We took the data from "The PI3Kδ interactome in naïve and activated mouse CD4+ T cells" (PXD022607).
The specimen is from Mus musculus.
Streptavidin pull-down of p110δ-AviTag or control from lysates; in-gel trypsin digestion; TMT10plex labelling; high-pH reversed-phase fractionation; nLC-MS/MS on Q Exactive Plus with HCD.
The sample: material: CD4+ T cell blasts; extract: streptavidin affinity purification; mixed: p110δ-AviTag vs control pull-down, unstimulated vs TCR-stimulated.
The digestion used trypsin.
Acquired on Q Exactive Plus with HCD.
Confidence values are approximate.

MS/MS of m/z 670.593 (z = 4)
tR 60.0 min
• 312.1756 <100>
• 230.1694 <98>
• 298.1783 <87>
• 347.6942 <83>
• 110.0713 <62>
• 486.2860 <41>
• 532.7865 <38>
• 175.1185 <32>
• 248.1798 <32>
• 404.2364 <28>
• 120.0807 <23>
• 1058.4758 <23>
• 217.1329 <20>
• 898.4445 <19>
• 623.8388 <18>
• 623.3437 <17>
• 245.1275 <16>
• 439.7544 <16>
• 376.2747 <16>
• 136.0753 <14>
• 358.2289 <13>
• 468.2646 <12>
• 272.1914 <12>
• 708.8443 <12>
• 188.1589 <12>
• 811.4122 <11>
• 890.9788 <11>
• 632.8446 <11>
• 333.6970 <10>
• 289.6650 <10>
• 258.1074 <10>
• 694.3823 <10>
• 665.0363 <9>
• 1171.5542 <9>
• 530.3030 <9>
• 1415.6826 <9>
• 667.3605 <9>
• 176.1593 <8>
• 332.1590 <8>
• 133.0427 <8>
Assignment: (tmt)-QQHALAGEISPFLC(cam)SGSHQVQR (confidence 0.99)
Chemical formula: C112[13C]4H184N35[15N]O35S | Intensity explained: 76% | Bond coverage: 16 of 21 | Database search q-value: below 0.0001 | Protein's organism: Mus musculus | Observed mass: 2678.343 Da | Stretches of unproven order: I9-S10, P11-F12, G16-S17, Q19-Q21
Marked peaks: 110.0713 (imm H), 120.0807 (imm F), 133.0427 (imm C(cam)), 175.1185 (y1), 217.1329 (PF-CO internal), 230.1694 (intact tag), 245.1275 (PF internal), 258.1074 (AGE internal), 312.1756 (b3²⁺), 332.1590 (SPF internal), 347.6942 (b4²⁺), 358.2289 (b1), 404.2364 (b5²⁺), 439.7544 (b6²⁺), 468.2646 (b7²⁺), 486.2860 (b2), 530.3030 (y4), 532.7865 (b8²⁺), 623.3437 (b3), 623.8388 (b10-H2O²⁺), 632.8446 (b10²⁺), 667.3605 (y5), 694.3823 (b4), 811.4122 (y7), 898.4445 (y8), 1058.4758 (y9), 1171.5542 (y10), 1415.6826 (y12)